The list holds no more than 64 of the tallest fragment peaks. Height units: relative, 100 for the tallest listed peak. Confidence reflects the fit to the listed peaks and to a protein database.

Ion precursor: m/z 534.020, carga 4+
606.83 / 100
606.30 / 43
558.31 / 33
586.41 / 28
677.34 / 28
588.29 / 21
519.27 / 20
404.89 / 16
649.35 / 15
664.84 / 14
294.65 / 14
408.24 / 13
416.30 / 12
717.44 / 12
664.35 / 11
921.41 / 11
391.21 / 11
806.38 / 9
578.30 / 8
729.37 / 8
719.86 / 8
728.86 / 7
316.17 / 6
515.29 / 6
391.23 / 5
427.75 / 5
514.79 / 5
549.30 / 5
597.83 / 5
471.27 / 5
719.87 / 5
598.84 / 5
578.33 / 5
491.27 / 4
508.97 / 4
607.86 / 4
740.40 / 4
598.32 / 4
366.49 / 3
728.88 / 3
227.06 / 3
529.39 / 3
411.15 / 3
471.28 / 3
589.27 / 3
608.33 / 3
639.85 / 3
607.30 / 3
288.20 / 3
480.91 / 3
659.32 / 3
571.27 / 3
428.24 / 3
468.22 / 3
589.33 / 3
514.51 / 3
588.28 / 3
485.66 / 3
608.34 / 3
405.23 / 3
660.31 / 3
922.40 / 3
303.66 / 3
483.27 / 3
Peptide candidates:
1. RFSQSAEDPSSSHMGIKIR	99%
Monoisotopic mass: 2132.0433 Da; Explained intensity: 81%; Bond coverage: 15 of 18
Annotation: y2 288.20, b5-H2O++ 294.65, b5++ 303.66, b3 391.21, y11+++ 404.89, y3 416.30, y7++ 427.75, y8++ 471.27, y9++ 514.79, y9++ M+1 515.29, b4 519.27, y4 529.39, y10-H2O++ 549.30, y10++ 558.31, a5 578.30, y5 586.41, b5-H2O 588.29, b5-NH3 589.27, y11-H2O++ 597.83, y11-NH3++ 598.32, b5 606.30, y11++ 606.83, a6 649.35, b6-H2O 659.32, b6-NH3 660.31, y12++ 664.35, y12++ M+1 664.84, b6 677.34, y6 717.44, y13-H2O++ 719.86, y13++ 728.86, y13++ M+1 729.37, b7 806.38, b8 921.41

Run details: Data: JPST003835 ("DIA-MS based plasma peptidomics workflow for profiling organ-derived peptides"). Biological source: Mus musculus. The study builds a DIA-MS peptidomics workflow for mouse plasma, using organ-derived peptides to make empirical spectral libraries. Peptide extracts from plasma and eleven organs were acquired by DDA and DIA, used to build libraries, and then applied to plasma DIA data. Sample details: material: muscle; extract: endogenous peptide extract. Prep note: protease digestion skipped. The mass spectrometer was timsTOF HT.